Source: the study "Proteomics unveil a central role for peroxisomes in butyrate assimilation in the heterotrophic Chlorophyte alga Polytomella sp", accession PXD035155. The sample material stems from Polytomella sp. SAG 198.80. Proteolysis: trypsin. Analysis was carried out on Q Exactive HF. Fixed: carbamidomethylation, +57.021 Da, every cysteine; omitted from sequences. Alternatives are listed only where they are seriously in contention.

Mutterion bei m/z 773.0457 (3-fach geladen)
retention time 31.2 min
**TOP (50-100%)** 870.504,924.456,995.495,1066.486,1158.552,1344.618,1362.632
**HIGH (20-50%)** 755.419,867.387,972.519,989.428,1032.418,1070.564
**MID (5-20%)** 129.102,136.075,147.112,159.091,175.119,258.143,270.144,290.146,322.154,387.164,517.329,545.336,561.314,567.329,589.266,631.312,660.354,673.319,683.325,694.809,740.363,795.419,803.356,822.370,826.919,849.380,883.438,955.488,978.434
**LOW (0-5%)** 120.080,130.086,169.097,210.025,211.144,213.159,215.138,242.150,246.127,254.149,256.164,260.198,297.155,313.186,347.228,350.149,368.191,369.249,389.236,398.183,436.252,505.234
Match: VGVIGWGSQAPAQAQNM(+31.99)QDSLK [0.40]; alternatively something unlisted [0.60]
Neutral mass: 2316.115 Da
Peak labels: y1 (147.112), y2 (260.198), y3 (347.228), y7 (867.387), y9 (1066.486), y12 (1362.632), b3 (256.164), b4 (369.249), b10 (955.488), y1-NH3 (130.086), y7-H2O (849.380), y10-NH3 2+ (589.266), y12-H2O (1344.618), a2 (129.102), QAP internal (297.155), QAPA internal (368.191), imm. W (159.091)